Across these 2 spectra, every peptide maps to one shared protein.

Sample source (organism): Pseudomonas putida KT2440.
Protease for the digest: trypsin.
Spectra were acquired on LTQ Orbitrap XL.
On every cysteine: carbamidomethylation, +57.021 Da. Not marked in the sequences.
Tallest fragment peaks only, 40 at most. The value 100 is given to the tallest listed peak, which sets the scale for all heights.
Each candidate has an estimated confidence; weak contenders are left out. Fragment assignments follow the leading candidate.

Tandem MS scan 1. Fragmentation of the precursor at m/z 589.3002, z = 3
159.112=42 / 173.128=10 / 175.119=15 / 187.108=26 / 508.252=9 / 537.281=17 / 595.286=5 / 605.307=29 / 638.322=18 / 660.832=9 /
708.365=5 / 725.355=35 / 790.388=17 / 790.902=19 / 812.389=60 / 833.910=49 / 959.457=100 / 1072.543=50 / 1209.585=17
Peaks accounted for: 175.12 = y1; 537.28 = y4; 638.32 = y5; 725.36 = y6; 812.39 = y7; 959.46 = y8; 1072.54 = y9; 1209.59 = y10; 605.31 = y10++; 790.39 = y13++; 833.91 = y14++; 187.11 = b2; 660.83 = y11-NH3++; 159.11 = a2; 508.25 = int(LEQH)
Plausible peptides:
#1 VSLEQHLFSSTAQYR (0.99)

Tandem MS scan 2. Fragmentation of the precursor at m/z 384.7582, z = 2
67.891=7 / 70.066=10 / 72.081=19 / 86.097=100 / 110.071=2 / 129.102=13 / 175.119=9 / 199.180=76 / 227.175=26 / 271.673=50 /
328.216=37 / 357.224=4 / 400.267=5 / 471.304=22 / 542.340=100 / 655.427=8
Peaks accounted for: 175.12 = y1; 400.27 = y3; 471.30 = y4; 542.34 = y5; 271.67 = y5++; 655.43 = y6; 328.22 = y6++; 227.18 = b2; 199.18 = a2; 70.07 = Imm-P; 86.10 = Imm-L/I
Plausible peptides:
#1 LLAAKPR (0.95)

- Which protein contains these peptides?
  DUF945 domain-containing protein (PP_1230, Q88NH9).

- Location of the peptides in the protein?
  VSLEQHLFSSTAQYR (61-75), LLAAKPR (356-362).

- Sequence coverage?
  The covered part amounts to 22 of 502 residues (4%).